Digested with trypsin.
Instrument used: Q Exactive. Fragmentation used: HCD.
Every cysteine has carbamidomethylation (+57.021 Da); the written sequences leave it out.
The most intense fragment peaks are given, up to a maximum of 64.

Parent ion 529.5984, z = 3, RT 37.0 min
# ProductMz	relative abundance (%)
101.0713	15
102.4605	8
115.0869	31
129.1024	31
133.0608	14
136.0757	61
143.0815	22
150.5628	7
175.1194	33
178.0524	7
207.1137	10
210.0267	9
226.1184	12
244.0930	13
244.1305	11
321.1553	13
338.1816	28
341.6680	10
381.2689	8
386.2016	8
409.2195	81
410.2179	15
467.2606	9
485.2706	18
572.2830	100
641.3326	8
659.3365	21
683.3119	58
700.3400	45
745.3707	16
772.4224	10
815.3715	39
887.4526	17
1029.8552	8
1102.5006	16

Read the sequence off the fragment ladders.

At charge 3+, a precursor m/z of 529.5984 gives a neutral mass of 1585.773 Da.

y ladder, starting at 19.018 for water plus a proton, read from the C-terminus:
y1 175.1194: +156.1016 = R
y2 338.1816: +163.0622 = Y
y3 409.2195: +71.0379 = A
y4 572.2830: +163.0635 = Y
y5 700.3400: +128.0570 = Q
y6 815.3715: +115.0315 = D
y? 1102.5006: +287.1291 = maybe M + R, or T + W; order not shown
The gap from the last y ion to the whole peptide (MH+) is 484.28, which corresponds to an unresolved gap

b ladder (N-terminus first), start = proton (1.007):
b2 143.0815: +142.0742 = a mass that would fit A + A
b4 386.2016: +243.1201 = maybe D + K, or G + W, or R + S; order not shown
b5 485.2706: +99.0690 = V
b7 659.3365: +174.0659 = a mass that would fit S + S
b8 772.4224: +113.0859 = L/I
b9 887.4526: +115.0302 = D

These singly charged ions give only part of the sequence: (142.0742 Da)(243.1201 Da)V(174.0659 Da)LDQYAYR. Read L as L or I.

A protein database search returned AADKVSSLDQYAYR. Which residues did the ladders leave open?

AA weighs 142.074, for the gap of 142.0742.
DK weighs 243.122, for the gap of 243.1201.
SS weighs 174.064, for the gap of 174.0659.
The whole peptide comes to 1585.774 Da, against 1585.773 measured.

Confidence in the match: secure, 99%
Annotation: imm. Q = 101.0713 | a2 = 115.0869 | imm. Y = 136.0757 | b2 = 143.0815 | y1 = 175.1194 | int(DQ) = 244.0930 | int(DK) = 244.1305 | y2-NH3 = 321.1553 | y2 = 338.1816 | b4 = 386.2016 | y3 = 409.2195 | b5-H2O = 467.2606 | b5 = 485.2706 | y4 = 572.2830 | b7-H2O = 641.3326 | b7 = 659.3365 | y5-NH3 = 683.3119 | y5 = 700.3400 | b8 = 772.4224 | y6 = 815.3715 | b9 = 887.4526 | y9 = 1102.5006